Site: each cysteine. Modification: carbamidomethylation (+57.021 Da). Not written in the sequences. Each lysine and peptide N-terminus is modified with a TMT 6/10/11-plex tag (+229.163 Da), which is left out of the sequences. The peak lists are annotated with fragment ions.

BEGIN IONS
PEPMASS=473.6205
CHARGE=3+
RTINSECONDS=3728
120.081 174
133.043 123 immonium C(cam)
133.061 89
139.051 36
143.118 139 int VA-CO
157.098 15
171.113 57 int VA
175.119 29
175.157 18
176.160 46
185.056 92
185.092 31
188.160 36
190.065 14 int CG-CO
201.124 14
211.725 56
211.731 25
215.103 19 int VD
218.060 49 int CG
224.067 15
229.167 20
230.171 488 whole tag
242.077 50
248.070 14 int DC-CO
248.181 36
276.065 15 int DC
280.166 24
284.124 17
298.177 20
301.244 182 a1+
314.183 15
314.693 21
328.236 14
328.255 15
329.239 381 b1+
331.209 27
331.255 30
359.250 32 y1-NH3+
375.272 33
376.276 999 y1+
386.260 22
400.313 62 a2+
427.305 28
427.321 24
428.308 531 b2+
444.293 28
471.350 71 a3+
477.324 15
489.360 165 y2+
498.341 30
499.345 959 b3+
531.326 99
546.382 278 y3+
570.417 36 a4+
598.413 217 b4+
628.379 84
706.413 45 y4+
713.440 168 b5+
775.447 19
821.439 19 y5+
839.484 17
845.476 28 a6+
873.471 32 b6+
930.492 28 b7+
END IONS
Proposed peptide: VVAVDCGIK (0.99)
Modified residues: only the fixed ones; Elemental formula: C57[13C]8H113N13[15N]2O17S; Calculated mass: 1417.8369 Da; Explained intensity: 79%; Cleavages seen: 8 of 8; Protein: Carbamoyl-phosphate synthase [ammonia], mitochondrial (Cps1, Q8C196); Position in protein: 220-228; Taxon: Mus musculus; Measured neutral mass: 1417.840 Da; Residues whose order the peaks leave open: none

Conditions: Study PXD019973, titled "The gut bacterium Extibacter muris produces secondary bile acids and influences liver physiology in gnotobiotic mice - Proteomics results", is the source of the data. Organism of origin: Mus musculus. Recorded for this sample: material: liver. The digestion used trypsin. Note that the instrument was Q Exactive HF.